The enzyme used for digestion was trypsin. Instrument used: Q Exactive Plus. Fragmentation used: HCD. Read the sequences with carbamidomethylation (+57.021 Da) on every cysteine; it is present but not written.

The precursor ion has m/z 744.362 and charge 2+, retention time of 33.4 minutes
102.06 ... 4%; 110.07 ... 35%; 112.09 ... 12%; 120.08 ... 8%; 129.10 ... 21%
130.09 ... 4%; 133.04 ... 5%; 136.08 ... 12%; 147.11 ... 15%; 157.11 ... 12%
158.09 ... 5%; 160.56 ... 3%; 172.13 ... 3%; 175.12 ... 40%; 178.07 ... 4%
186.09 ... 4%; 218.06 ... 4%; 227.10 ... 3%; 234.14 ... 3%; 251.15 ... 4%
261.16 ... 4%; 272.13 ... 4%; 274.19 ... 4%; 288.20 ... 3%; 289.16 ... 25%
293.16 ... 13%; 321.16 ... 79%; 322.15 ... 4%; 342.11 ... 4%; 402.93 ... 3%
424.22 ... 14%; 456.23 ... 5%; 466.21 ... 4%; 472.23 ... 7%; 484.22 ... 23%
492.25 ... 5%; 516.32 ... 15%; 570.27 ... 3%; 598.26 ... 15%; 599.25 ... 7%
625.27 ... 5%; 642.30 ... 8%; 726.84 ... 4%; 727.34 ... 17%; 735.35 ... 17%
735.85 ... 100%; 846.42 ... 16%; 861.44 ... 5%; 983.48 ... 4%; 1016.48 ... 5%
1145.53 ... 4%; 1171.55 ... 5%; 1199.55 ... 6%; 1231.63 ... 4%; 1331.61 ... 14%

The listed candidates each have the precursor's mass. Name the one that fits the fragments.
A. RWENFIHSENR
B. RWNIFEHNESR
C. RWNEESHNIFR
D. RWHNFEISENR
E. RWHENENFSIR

Best fit: A
Series b and y, matched ions: 11 for A, 7 for B, 3 for C, 7 for D and 4 for E.

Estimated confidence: 99%
Ions assigned: 735.85 prec-NH3++, 175.12 y1, 110.07 imm H, 289.16 y2, 735.35 prec-H2O++, 846.42 b6, 1331.61 y10, 112.09 imm R-NH3, 157.11 y1-H2O, 642.30 y5, 120.08 imm F, 472.23 b3, 1199.55 b9, 158.09 y1-NH3, 625.27 y5-NH3, 1016.48 y8, 492.25 b7++, 102.06 imm E, 983.48 b7, 251.15 int. IH, 272.13 y2-NH3, 1145.53 y9